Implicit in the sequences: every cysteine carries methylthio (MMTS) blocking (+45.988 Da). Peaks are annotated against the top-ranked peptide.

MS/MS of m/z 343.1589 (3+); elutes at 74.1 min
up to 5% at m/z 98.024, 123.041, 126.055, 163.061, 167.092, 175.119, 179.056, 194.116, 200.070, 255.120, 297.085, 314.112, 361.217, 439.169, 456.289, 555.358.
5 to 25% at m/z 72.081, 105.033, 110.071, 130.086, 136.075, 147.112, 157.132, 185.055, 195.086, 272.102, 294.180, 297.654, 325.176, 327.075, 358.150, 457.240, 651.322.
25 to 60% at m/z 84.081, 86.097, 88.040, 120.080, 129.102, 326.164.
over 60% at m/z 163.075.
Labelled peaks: 84.081: immonium K-NH3; 88.040: a1; 110.071: immonium H; 120.080: immonium F; 129.102: y1-H2O; 130.086: y1-NH3; 136.075: immonium Y; 147.112: y1; 294.180: y2; 297.654: y4++; 326.164: y5++; 358.150: internal GHY; 457.240: y3; 651.322: y5
Candidate: DNFGHYFK (prob. 99%)
Modified residues: none; Chemical formula: C49H62N12O13; Explained intensity: 51%; Backbone bonds with an ion: 5 of 7; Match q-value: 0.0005; Protein's organism: Saccharomyces cerevisiae

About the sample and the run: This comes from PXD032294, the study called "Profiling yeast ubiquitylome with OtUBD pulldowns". The sample comes from Saccharomyces cerevisiae. Sample details: material: whole cell lysate, affinity pulldown eluate; medium: YPD; time: mid-exponential phase. Proteins were digested with trypsin. Measurements were performed with Q Exactive as the instrument.